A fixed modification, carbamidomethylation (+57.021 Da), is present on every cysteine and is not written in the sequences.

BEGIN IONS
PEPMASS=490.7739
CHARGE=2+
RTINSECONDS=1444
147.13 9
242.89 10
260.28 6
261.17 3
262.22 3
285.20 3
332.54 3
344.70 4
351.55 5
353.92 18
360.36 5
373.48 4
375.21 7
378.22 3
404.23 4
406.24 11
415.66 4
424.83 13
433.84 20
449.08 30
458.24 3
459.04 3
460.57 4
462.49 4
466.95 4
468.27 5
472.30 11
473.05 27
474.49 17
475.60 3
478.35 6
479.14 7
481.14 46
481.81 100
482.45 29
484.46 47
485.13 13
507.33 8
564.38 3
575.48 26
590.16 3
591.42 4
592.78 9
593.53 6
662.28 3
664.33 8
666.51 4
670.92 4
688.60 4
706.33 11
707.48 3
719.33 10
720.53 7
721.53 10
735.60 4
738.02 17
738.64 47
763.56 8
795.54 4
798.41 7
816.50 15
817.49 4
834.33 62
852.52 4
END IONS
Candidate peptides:
* GGQYTTLIK [0.99]
Mods: none; Elemental formula: C44H73N11O14; Mass error: -0.6 ppm
Fragment annotation:
mz,ion
481.81,prec-H2O²⁺
834.33,b_8
738.64,y_6
575.48,y_5
433.84,y_7²⁺
474.49,y_4
816.50,b_8-H2O
424.83,y_7-H2O²⁺
406.24,b_4
721.53,b_7 or y_6-NH3
147.13,y_1
507.33,b_5
260.28,y_2
591.42,b_6-NH3
373.48,y_3
475.60,y_4 iso1

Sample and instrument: Experimental condition: organism: Glycine max. Proteins were cut into peptides with trypsin. Mass spectrometer used: LTQ Orbitrap. The fragment scans are low resolution (about ±0.5 m/z).